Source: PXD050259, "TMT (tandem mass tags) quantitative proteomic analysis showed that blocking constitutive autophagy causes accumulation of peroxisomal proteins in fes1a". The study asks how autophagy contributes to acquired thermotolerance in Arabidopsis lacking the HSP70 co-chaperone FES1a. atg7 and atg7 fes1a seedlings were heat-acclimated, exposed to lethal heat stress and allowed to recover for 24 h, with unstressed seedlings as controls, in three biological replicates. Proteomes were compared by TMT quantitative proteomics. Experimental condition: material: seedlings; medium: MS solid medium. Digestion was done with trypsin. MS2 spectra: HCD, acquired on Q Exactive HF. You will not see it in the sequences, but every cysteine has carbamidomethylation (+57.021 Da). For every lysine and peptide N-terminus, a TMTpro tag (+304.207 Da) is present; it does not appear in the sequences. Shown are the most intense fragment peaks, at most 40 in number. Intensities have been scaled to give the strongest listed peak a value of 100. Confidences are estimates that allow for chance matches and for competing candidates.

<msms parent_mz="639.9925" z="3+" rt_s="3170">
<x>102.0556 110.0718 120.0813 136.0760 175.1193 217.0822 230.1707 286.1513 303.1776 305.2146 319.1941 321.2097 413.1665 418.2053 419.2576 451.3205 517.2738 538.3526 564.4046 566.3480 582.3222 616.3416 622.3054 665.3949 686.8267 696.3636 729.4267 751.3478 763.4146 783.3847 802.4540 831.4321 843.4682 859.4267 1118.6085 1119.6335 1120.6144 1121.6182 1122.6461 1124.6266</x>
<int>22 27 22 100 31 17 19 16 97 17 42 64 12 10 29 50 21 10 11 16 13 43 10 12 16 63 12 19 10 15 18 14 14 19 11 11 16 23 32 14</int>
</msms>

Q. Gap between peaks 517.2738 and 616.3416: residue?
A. The residue mass of valine (V) is 99.0684, which matches the gap of 99.0678.

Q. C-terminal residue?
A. R, that is, arginine.

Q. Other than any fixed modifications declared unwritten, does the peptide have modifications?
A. The answer is no.

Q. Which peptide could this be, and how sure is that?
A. NYGGYSENIVVDQR
Probability: 99%

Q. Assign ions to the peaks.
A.
102.0556: Imm-E
136.0760: Imm-Y
175.1193: y1
217.0822: int(SE)
286.1513: y2-NH3
303.1776: y2
305.2146: tag ion
418.2053: y3
419.2576: b1
517.2738: y4
582.3222: b2
616.3416: y5
696.3636: b4
729.4267: y6
831.4321: a5
843.4682: y7
859.4267: b5

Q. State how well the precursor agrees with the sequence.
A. theoretical_mz=639.9924; error=+0.2 ppm.

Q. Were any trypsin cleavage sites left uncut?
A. No missed sites.

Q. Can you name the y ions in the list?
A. y1, y2, y3, y4, y5, y6 and y7.